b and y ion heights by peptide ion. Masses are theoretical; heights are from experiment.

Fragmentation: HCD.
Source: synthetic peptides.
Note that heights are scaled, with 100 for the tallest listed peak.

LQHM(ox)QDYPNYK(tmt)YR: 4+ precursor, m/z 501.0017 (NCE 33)
175.119, 5.00 = y1
348.224, 1.00 = y3^2
357.205, 9.00 = y6^3
379.209, 4.00 = b3
385.169, 11.00 = b6^2
429.755, 5.00 = y4^2
486.777, 15.00 = y5^2
535.303, 100.00 = y6^2
587.286, 4.00 = y11^3
616.835, 21.00 = y7^2
674.348, 9.00 = y8^2
738.378, 5.00 = y9^2
769.330, 6.00 = b6
811.895, 3.00 = y10^2
932.393, 1.00 = b7

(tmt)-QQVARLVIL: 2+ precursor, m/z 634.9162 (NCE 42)
132.102, 5.00 = y1
245.186, 17.00 = y2
358.229, 42.99 = b1
406.751, 100.00 = b5^2
463.293, 30.00 = b6^2
486.287, 54.98 = b2
512.827, 38.99 = b7^2
569.369, 10.00 = b8^2
585.356, 52.00 = b3
613.440, 4.00 = y5
656.393, 22.00 = b4
684.477, 7.00 = y6
783.545, 8.00 = y7
812.494, 2.00 = b5
911.604, 14.00 = y8
925.578, 2.00 = b6
1024.646, 3.00 = b7

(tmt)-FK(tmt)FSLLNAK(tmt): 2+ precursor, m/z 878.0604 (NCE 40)
376.276, 100.00 = y1
377.239, 26.00 = b1
394.266, 5.00 = y5^2
447.313, 33.01 = y2
484.802, 9.00 = b4^2
541.344, 12.00 = b5^2
561.356, 37.01 = y3
597.886, 7.00 = b6^2
654.908, 14.00 = b7^2
674.440, 26.00 = y4
689.945, 4.00 = y8^2
734.497, 43.99 = b2
787.524, 9.00 = y5
874.556, 23.00 = y6
881.565, 30.00 = b3
968.597, 41.99 = b4
1021.624, 18.99 = y7
1081.681, 43.99 = b5
1194.765, 30.00 = b6
1308.808, 30.00 = b7
1378.882, 6.00 = y8
1379.845, 13.00 = b8

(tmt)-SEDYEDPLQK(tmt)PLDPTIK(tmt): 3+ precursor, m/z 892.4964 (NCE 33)
317.202, 3.00 = b1
376.276, 18.99 = y1
446.245, 5.00 = b2
489.360, 5.00 = y2
561.272, 25.00 = b3
590.407, 2.00 = y3
685.445, 10.00 = y8^2
687.460, 100.00 = y4
724.335, 4.00 = b4
749.474, 6.00 = y9^2
802.487, 6.00 = y5
806.016, 1.00 = y10^2
832.433, 40.99 = b10^2
853.378, 7.00 = b5
854.542, 71.00 = y11^2
880.959, 2.00 = b11^2
912.056, 3.00 = y12^2
915.571, 2.00 = y6
937.501, 5.00 = b12^2
968.405, 68.02 = b6
976.577, 1.00 = y13^2
995.014, 68.99 = b13^2
1012.624, 25.00 = y7
1058.109, 7.00 = y14^2
1065.457, 1.00 = b7
1094.065, 1.00 = b15^2
1115.622, 1.00 = y15^2
1178.542, 4.00 = b8
1306.600, 4.00 = b9
1369.882, 2.00 = y8

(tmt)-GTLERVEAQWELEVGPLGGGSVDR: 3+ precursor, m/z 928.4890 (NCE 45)
175.119, 100.00 = y1
287.192, 10.00 = b1
290.146, 7.00 = y2
388.239, 16.00 = b2
389.214, 3.00 = y3
393.737, 11.00 = b5^2
476.246, 5.00 = y4
501.323, 22.00 = b3
507.793, 18.99 = b7^2
533.268, 8.00 = y5
543.311, 6.00 = b8^2
590.289, 12.00 = y6
607.341, 30.00 = b9^2
630.366, 24.00 = b4
647.311, 34.01 = y7
700.380, 23.00 = b10^2
760.395, 14.00 = y8
764.901, 70.02 = b11^2
786.467, 5.00 = b5
821.444, 16.00 = b12^2
857.448, 22.00 = y9
885.965, 16.00 = b13^2
914.469, 45.00 = y10
964.010, 3.00 = b15^2
1012.536, 4.00 = b16^2
1013.537, 28.00 = y11
1085.615, 8.00 = b8
1142.580, 12.00 = y12
1213.674, 16.00 = b9
1255.664, 11.00 = y13
1384.707, 5.00 = y14
1528.796, 6.00 = b11

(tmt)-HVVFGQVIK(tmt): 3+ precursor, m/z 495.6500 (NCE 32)
184.118, 1.00 = b1^2
233.652, 6.00 = b2^2
245.184, 4.00 = y2^2
283.187, 13.00 = b3^2
356.721, 11.00 = b4^2
367.229, 30.00 = b1
376.276, 71.00 = y1
385.232, 10.00 = b5^2
449.261, 18.01 = b6^2
466.298, 48.00 = b2
489.360, 100.00 = y2
498.795, 3.00 = b7^2
565.366, 58.01 = b3
588.428, 34.01 = y3
712.434, 10.00 = b4
716.487, 4.00 = y4
769.456, 13.00 = b5
773.508, 8.00 = y5
897.514, 15.00 = b6
920.577, 2.00 = y6
996.583, 2.00 = b7

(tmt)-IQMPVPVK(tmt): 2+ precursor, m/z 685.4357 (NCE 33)
343.254, 45.00 = b1
376.276, 37.01 = y1
471.313, 58.98 = b2
475.344, 3.00 = y2
572.397, 100.00 = y3
602.353, 50.98 = b3
671.465, 5.00 = y4
699.406, 5.00 = b4
768.518, 52.00 = y5
798.474, 26.00 = b5
899.559, 11.00 = y6
994.596, 4.00 = b7
1027.617, 10.00 = y7

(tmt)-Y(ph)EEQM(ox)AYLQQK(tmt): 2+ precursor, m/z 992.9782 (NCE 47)
376.276, 87.01 = y1
473.200, 100.00 = b1
504.334, 48.00 = y2
602.242, 74.02 = b2
632.393, 29.00 = y3
731.285, 79.00 = b3
745.477, 16.00 = y4
859.344, 60.99 = b4
908.540, 8.00 = y5
979.577, 6.00 = y6
1006.379, 3.00 = b5

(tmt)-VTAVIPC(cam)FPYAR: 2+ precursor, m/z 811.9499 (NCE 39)
175.119, 35.01 = y1
329.239, 54.00 = b1
430.286, 31.01 = b2
501.323, 54.00 = b3
506.272, 14.00 = y4
600.392, 100.00 = b4
713.476, 79.98 = b5
910.424, 74.02 = y7
970.559, 8.00 = b7
1023.508, 24.00 = y8
1117.628, 6.00 = b8
1122.576, 17.00 = y9
1193.614, 18.01 = y10
1294.661, 60.01 = y11

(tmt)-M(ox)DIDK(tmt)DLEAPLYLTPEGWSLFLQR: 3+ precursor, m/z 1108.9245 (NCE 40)
175.119, 26.00 = y1
303.178, 8.00 = y2
377.206, 2.00 = b1
416.262, 9.00 = y3
492.233, 6.00 = b2
539.304, 1.00 = b5^2
563.330, 12.00 = y4
596.818, 21.00 = b6^2
605.317, 2.00 = b3
616.825, 2.00 = y10^2
653.360, 5.00 = b7^2
676.414, 9.00 = y5
717.881, 27.00 = b8^2
720.344, 6.00 = b4
753.400, 23.00 = b9^2
763.446, 18.99 = y6
801.926, 11.00 = b10^2
858.468, 15.00 = b11^2
940.000, 5.00 = b12^2
949.525, 9.00 = y7
1006.547, 54.00 = y8
1047.066, 1.00 = b14^2
1135.589, 15.00 = y9
1188.624, 3.00 = b17^2
1192.628, 2.00 = b6
1232.642, 100.00 = y10
1303.215, 1.00 = y20^2
1333.690, 28.00 = y11
1381.722, 1.00 = b20^2
1434.755, 2.00 = b8
1446.774, 20.00 = y12
1505.792, 2.00 = b9
1609.837, 11.00 = y13
1722.921, 4.00 = y14
1819.974, 10.00 = y15
1891.011, 3.00 = y16

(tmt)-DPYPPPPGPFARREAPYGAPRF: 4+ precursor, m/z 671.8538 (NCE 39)
166.086, 2.00 = y1
345.197, 35.01 = b1
419.240, 3.00 = y3
442.250, 33.01 = b2
547.299, 2.00 = y5
596.981, 2.00 = y16^3
605.313, 100.00 = b3
629.332, 6.00 = y17^3
660.352, 2.00 = y11^2
661.683, 3.00 = y18^3
694.034, 3.00 = y19^3
702.366, 1.00 = b4
807.415, 3.00 = y7
817.931, 1.00 = y14^2
840.443, 5.00 = b21^3
846.442, 1.00 = y15^2
878.452, 5.00 = y8
894.968, 9.00 = y16^2
943.495, 6.00 = y17^2
992.021, 4.00 = y18^2
1040.547, 2.00 = y19^2

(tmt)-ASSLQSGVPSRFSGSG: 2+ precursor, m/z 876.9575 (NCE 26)
301.207, 32.01 = b1
388.239, 15.00 = b2
454.193, 4.00 = y5
475.271, 13.00 = b3
588.355, 25.00 = b4
650.365, 22.00 = b11^2
716.414, 26.00 = b5
723.899, 12.00 = b12^2
767.415, 16.00 = b13^2
794.379, 75.98 = y8
795.925, 12.00 = b14^2
803.446, 18.01 = b6
839.442, 29.00 = b15^2
860.468, 20.00 = b7
893.448, 4.00 = y9
950.469, 15.00 = y10
959.536, 100.00 = b8
1037.501, 22.00 = y11
1165.560, 14.00 = y12
1278.644, 5.00 = y13
1365.676, 7.00 = y14
1452.708, 16.00 = y15